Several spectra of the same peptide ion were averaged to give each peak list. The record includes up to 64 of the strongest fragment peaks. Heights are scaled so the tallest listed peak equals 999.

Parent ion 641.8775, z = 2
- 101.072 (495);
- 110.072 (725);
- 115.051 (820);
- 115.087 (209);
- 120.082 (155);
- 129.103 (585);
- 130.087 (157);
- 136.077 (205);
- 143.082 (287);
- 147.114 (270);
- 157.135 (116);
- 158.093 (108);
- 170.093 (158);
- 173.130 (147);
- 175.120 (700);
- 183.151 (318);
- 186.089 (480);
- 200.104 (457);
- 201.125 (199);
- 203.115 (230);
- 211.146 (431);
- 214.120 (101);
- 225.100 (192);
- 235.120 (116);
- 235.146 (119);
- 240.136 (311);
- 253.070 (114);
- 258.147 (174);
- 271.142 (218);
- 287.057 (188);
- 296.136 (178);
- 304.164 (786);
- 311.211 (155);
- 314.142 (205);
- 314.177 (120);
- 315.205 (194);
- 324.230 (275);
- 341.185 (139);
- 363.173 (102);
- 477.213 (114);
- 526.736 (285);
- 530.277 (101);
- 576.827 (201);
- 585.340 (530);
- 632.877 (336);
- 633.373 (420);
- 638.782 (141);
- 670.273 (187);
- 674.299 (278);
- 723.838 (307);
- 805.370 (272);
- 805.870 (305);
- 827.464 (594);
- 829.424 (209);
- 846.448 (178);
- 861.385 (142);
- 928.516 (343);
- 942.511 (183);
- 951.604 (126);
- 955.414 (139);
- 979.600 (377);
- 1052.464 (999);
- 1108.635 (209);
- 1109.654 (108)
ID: LPLLSAVREER - 99%
Modified residues: none | Molecular formula: C56H99N17O17 | Calculated monoisotopic mass: 1281.7405 Da | Explained intensity: 33% | Cleavages seen: 6 of 10 | Species: Escherichia coli | Residues whose order the peaks leave open: S5-E9
Labelled peaks: 175.120 is y1+, 304.164 is y2+, 846.448 is y7+, 585.340 is y10++, 211.146 is b2+, 324.230 is b3+, 979.600 is b9+, 1108.635 is b10+, 158.093 is y1-NH3+, 829.424 is y7-NH3+, 942.511 is y8-NH3+, 576.827 is y10-NH3++, 183.151 is a2+, 951.604 is a9+, 632.877 is precursor-H2O++, 633.373 is precursor-NH3++, 240.136 is int. SAV-H2O, 258.147 is int. SAV, 1109.654 is b10+ isotope

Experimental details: The sample analysed here came from Escherichia coli. How were the ions fragmented? By HCD.